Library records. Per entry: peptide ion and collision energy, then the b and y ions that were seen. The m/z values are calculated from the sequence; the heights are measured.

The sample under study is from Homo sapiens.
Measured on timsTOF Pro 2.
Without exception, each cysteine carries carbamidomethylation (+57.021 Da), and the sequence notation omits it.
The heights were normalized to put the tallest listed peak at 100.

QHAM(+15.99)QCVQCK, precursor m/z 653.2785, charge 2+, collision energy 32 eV
266.12, 36 b2
307.14, 24 y2
337.16, 6 b3
435.20, 28 y3
534.27, 5 y4
612.26, 100 b5
694.30, 21 y5
772.29, 29 b6
822.36, 20 y6
871.35, 21 b7
969.40, 11 y7
999.41, 16 b8
1040.43, 11 y8
1177.49, 17 y9

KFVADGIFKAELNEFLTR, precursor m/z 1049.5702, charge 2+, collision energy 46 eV
276.17, 92 y2
446.28, 33 b4
536.32, 36 y4
561.30, 100 b5
731.41, 85 b7
779.40, 64 y6
1006.57, 44 b9
1077.61, 88 b10
1367.73, 14 y11

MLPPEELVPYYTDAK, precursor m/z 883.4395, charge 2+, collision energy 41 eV
218.15, 100 y2
439.24, 65 b4
568.28, 38 b5
597.29, 75 y5
760.35, 43 y6
810.41, 43 b7
857.40, 77 y7
956.47, 82 y8
1069.56, 22 y9
1198.60, 17 y10
1327.64, 43 y11
1424.69, 53 y12
1521.75, 18 y13

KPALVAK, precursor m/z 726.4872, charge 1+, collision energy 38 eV
226.15, 18 b2
297.19, 96 b3
410.28, 60 b4
430.30, 12 y4
509.34, 55 b5
580.38, 100 b6
598.39, 29 y6

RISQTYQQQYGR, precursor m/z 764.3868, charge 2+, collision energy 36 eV
395.20, 44 y3
485.28, 80 b4
523.26, 36 y4
586.33, 100 b5
877.45, 31 b7
942.44, 19 y7
1133.57, 78 b9
1258.58, 16 y10
1296.63, 16 b10

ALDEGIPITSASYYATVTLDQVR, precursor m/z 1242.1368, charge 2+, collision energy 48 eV
402.25, 26 y3
429.20, 59 b4
486.22, 41 b5
517.27, 17 y4
599.30, 81 b6
630.36, 15 y5
731.40, 83 y6
809.44, 96 b8
830.47, 26 y7
931.52, 100 y8
1002.56, 35 y9
1068.56, 62 b11
1165.62, 14 y10
1318.65, 12 b13
1328.68, 12 y11
1415.72, 12 y12
1552.75, 54 b15
1674.83, 30 y15

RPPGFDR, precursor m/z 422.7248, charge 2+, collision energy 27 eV
175.12, 26 y1
290.15, 51 y2
351.21, 53 b3
408.24, 8 b4
437.21, 10 y3
494.24, 63 y4
555.30, 49 b5
591.29, 81 y5
670.33, 86 b6
688.34, 100 y6

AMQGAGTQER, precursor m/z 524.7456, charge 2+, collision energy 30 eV
304.16, 63 y2
432.22, 55 y3
533.27, 24 y4
590.29, 100 y5
661.33, 41 y6
718.35, 99 y7
846.41, 28 y8